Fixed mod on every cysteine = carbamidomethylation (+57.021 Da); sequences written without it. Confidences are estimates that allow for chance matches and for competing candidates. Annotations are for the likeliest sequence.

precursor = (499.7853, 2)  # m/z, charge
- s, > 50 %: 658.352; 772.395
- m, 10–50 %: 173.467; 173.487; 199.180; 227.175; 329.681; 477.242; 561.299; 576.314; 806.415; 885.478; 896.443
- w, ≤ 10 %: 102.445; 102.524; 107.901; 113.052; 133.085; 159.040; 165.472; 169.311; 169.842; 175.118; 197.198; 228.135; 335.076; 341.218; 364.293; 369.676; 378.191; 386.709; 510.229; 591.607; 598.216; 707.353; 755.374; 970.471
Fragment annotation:
y1 175.118
a2 199.180
b2 227.175
internal LN 228.135
y6^2 329.681
b3 341.218
y7-NH3^2 378.191
y5 561.299
y6 658.352
y7-NH3 755.374
y7 772.395
y8 885.478
Top hit: ILNPSALDR, probability 99%
Error: +0.4 ppm; Explained intensity: 62%; Bonds covered: 5 of 8; Source protein: Mannose-1-phosphate guanyltransferase (mpg1, B6K3K0); Protein positions: 178-186; Protein's organism: Schizosaccharomyces japonicus; Measured neutral mass: 997.556 Da; Termini: one end was not made by the enzyme

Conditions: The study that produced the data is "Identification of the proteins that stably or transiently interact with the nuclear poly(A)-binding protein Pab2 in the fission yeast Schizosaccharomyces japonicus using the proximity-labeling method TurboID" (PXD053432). Sampled organism(s): Schizosaccharomyces japonicus. Sample details: material: vegetative cells; genotype: parental strain (untagged); treatment: no bait (parental control); extract: streptavidin enrichment of biotinylated proteins. The enzyme used for digestion was trypsin. Acquisition details: instrument Orbitrap Fusion, fragmentation HCD.